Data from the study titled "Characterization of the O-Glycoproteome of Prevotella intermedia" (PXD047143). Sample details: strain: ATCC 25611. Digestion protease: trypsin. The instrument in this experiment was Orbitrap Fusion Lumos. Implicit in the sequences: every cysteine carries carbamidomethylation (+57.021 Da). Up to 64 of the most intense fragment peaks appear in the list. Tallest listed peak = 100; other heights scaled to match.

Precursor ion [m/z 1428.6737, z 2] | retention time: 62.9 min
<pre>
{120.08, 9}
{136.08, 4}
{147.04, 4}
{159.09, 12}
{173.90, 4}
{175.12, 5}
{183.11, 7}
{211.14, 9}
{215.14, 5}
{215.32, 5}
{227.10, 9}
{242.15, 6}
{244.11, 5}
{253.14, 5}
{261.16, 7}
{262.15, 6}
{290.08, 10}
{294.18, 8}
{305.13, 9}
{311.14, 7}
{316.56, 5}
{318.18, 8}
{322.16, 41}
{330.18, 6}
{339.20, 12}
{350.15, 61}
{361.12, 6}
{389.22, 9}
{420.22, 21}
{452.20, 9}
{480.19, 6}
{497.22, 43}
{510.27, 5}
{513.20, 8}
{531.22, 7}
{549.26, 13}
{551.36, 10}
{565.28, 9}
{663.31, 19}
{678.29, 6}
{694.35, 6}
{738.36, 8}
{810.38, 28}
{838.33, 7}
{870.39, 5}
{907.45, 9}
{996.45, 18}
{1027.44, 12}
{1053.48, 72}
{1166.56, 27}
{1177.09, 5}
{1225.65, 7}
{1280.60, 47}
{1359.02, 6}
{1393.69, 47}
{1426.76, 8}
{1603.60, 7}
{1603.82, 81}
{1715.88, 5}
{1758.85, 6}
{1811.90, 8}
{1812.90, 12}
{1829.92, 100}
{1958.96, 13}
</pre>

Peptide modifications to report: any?
Negative.

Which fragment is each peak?
1829.92 (y16), 1603.82 (y14), 1053.48 (y9), 350.15 (b2), 1280.60 (y11), 1393.69 (y12), 497.22 (b3), 322.16 (a2), 810.38 (y7), 1166.56 (y10), 420.22 (y4), 663.31 (y6), 996.45 (y8), 549.26 (y5), 1958.96 (y17), 159.09 (W immonium), 1027.44 (b8), 1812.90 (y16-NH3), 290.08 (internal-CE), 551.36 (internal-PILNL), 227.10 (internal-EP), 120.08 (F immonium), 389.22 (internal-FLGA), 211.14 (internal-PI), 738.36 (b6), 318.18 (internal-FLG), 1811.90 (y16-H2O), 261.16 (internal-FL), 311.14 (internal-YF), 262.15 (y2), 242.15 (internal-LGA), 361.12 (internal-ACE), 244.11 (internal-GW), 175.12 (y1), 136.08 (Y immonium)

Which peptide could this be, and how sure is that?
WYFLGACEPEPILNLGWFNESASR
Chance of being right: 0.99
Also possible: nothing close

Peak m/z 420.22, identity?
The signal at m/z 420.22 corresponds to y4, namely the last 4 residues (SASR), charge 1+.

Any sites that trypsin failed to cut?
No missed sites.